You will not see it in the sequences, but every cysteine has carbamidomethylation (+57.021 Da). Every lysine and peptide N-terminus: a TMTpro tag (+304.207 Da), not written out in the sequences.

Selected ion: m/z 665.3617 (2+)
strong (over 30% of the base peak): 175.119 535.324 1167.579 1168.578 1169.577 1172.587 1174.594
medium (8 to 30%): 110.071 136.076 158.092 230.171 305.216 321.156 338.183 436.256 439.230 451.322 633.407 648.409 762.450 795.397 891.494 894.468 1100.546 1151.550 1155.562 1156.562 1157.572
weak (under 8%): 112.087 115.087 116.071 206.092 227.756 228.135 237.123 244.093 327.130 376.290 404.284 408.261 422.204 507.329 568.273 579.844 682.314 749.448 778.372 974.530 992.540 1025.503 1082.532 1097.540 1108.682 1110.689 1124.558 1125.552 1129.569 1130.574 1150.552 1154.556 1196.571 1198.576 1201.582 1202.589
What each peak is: y1 +R = 175.119 | y2 +Y = 338.183 | y3 +T = 439.230 | y4 +E = 568.273 | y5 +N = 682.314 | y6 +L = 795.397 | y7 +V = 894.468 | b1 +M = 436.256 | b2 +V = 535.324 | b3 +L = 648.409 | b4 +N = 762.450 | b5 +E = 891.494 | b6 +T = 992.540 | y1-NH3 = 158.092 | y2-NH3 = 321.156 | y3-NH3 = 422.204 | y6-NH3 = 778.372 | b6-H2O = 974.530 | a1 = 408.261 | a2 = 507.329 | imm. R-NH3 = 112.087 | imm. Y = 136.076 | cleaved tag = 305.216
ID: MVLNETYR
Confidence: 99%
Mods: only the fixed ones; Chemical formula: C52[13C]7H97N13[15N]2O17S; Theoretical neutral mass: 1328.7083 Da; Explained intensity: 35%; Backbone bonds with an ion: 7 of 7; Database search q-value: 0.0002; Source protein: CCR4-NOT transcription complex subunit 1 (CNOT1, A5YKK6); Residues: 1164-1171; Observed mass: 1328.709 Da; Order not fixed by the main ion series: none

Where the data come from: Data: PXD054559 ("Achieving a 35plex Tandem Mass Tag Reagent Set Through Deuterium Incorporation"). This one is from Homo sapiens. Sample details: material: cells. The proteins underwent trypsin digestion. Fragmentation was done with HCD.